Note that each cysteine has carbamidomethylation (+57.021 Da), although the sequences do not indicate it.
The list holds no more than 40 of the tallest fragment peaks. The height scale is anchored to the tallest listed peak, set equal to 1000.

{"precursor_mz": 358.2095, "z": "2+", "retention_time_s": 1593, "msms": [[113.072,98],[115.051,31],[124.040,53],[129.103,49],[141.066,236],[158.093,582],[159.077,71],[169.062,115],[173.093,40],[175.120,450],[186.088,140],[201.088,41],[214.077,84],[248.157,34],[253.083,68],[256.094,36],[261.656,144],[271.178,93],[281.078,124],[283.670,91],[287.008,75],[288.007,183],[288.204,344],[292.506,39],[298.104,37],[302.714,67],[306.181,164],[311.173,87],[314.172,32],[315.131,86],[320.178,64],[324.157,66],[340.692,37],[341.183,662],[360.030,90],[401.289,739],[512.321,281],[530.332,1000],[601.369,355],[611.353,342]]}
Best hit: GGAELLR 0.70; GGEALLR 0.05
Two adjacent residues could be the other way round.
Precursor neutral mass: 714.404 Da
Labelled peaks (top candidate): 115.051 b2, 158.093 a3, 173.093 internal-AE-CO, 175.120 y1, 186.088 b3, 201.088 internal-AE, 271.178 y2-NH3, 288.204 y2, 314.172 internal-AEL, 315.131 b4, 401.289 y3, 512.321 y4-H2O, 530.332 y4, 601.369 y5

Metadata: Sampled organism(s): Homo sapiens. Recorded for this sample: material: brain tissue, perirhinal cortex; clinical group: Alzheimer's disease (Braak stage III-IV); extract: Fe(III)-IMAC phosphopeptide enrichment. Proteolysis: trypsin. Spectra from Q Exactive HF, fragmentation method HCD.